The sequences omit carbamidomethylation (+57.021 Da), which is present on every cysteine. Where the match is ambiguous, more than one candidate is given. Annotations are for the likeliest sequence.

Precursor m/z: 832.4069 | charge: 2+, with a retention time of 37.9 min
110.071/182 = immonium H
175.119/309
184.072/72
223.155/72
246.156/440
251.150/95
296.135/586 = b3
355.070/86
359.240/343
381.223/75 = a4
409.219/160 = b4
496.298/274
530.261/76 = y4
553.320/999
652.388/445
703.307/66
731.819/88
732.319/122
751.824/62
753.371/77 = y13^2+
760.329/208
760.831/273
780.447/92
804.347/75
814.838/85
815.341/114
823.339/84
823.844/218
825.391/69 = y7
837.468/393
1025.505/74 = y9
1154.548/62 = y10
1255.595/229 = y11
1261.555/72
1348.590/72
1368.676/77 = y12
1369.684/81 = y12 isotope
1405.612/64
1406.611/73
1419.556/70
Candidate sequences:
  TGHITESLGTHGYYK	99%
Mods: none
Molecular formula: C74H110N20O24
Calculated monoisotopic mass: 1662.8002 Da
Precursor error: -0.6 ppm
Matched intensity: 25%
Bonds covered: 7 of 14
Protein match: Uncharacterized conserved protein (A0A0F7SEW1)
Protein positions: 760-774
Neutral mass: 1662.799 Da

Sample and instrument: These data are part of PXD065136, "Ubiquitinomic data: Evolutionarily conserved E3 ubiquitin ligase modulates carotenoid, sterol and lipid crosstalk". The biological source of the sample is Phaffia rhodozyma. The sample: strain: CBS 6938; genotype: wild type; material: cells; time: 12 h culture; extract: K-ε-GG ubiquitin remnant peptide enrichment. The protease used was trypsin. Precursors were fragmented using HCD; instrument: Q Exactive HF-X.